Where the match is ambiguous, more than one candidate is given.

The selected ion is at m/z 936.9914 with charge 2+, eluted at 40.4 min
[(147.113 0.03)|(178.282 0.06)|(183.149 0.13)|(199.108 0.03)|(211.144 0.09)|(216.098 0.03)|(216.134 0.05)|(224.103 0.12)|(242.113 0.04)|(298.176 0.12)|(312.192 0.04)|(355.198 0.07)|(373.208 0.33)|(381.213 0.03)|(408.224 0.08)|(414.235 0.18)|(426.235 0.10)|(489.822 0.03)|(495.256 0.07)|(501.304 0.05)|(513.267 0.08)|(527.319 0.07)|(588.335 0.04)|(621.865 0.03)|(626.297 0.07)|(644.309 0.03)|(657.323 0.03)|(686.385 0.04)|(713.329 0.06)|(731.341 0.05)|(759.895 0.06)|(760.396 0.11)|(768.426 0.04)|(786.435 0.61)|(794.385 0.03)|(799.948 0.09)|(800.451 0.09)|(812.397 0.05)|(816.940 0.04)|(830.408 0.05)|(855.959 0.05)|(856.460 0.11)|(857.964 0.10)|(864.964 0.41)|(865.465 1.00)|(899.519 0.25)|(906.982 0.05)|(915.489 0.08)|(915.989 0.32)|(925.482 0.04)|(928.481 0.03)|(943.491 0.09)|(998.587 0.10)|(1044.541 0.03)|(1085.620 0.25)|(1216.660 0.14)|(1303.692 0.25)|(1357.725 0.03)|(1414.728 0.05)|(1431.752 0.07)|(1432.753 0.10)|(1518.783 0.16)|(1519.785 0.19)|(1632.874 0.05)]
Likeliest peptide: (carb)-TPLSQSMSVLPTSKPEK
Probability correct: 90%
Not ruled out: none
Mods: carbamylation on the N-terminus
Formula: C80H137N21O28S
Protein match: Rab11 family-interacting protein 1 (RAB11FIP1, Q6WKZ4)
Location: 229-245
Protein's organism: Homo sapiens
Measured neutral mass: 1871.968 Da
Annotated peaks: 786.435 y7, 864.964 y16^2+, 373.208 y3, 899.519 y8, 1303.692 y12, 1085.620 y10, 1519.785 y14 isotope, 414.235 int PTSK, 1518.783 y14, 1216.660 y11, 183.149 int PL-CO, 224.103 b2-H2O, 298.176 int PLS, 760.396 y14^2+ isotope, 1432.753 y13 isotope, 426.235 int PLSQ, 998.587 y9, 211.144 int PL, 513.267 int PLSQS, 355.198 b3, 1431.752 y13, 759.895 y14^2+, 855.959 y16-H2O^2+, 216.134 int SK, 501.304 y4, 1414.728 y13-NH3, 588.335 y5, 768.426 y7-H2O, 242.113 b2, 312.192 int LPT, 928.481 prec-NH3^2+, 199.108 int PT, 657.323 b6, 147.113 y1, 216.098 int SQ, 644.309 int PLSQSM

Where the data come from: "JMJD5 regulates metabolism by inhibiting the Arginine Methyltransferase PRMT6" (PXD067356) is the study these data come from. The study covers Homo sapiens and Mus musculus. Recorded for this sample: genotype: JMJD5 wild type. Peptides were produced with trypsin as the protease. These are HCD spectra acquired on Orbitrap Fusion Lumos.